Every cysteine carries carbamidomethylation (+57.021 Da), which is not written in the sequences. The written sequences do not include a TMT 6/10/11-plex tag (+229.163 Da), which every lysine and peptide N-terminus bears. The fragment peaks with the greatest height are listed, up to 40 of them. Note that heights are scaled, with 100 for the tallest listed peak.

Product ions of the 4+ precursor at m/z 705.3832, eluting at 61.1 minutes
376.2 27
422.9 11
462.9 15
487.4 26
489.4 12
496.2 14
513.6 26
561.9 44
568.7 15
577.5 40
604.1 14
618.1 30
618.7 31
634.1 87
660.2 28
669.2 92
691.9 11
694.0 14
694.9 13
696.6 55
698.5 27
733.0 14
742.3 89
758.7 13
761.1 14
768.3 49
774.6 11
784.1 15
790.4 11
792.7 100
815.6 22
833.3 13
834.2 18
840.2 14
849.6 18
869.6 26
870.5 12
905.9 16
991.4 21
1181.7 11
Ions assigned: 376.2 is y1, 462.9 is y6^2, 489.4 is y2, 513.6 is y7^2, 561.9 is b8^2, 577.5 is y8^2, 634.1 is y9^2, 669.2 is b10^2, 698.5 is y10^2, 742.3 is y11^2, 792.7 is y12^2, 833.3 is b13^2, 991.4 is b7
Match: TEETATEMLTSELQTQAHVIK
Match confidence: probable, 90%
PTMs: only the fixed ones
Formula: C115[13C]8H206N28[15N]2O42S
Error: +7.1 ppm
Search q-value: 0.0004
Source protein: A-kinase anchor protein 12 (AKAP12, Q02952)
Residues: 1564-1584
Taxon: Homo sapiens
Measured neutral mass: 2817.504 Da

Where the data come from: The specimen is from Homo sapiens. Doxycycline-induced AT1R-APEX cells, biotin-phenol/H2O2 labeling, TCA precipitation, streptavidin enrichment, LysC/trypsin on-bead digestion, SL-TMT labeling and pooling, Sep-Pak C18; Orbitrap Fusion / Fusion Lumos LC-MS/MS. Recorded for this sample: material: cells (streptavidin-enriched proximity-labeled proteins); genotype: doxycycline-inducible AT1R-APEX overexpression; extract: biotin-streptavidin enrichment; method: TMT multiplexed labeling, Orbitrap. The proteins were cleaved with trypsin. Note that fragmentation was by CID. Fragments were measured at unit resolution, so match them within 0.5 m/z.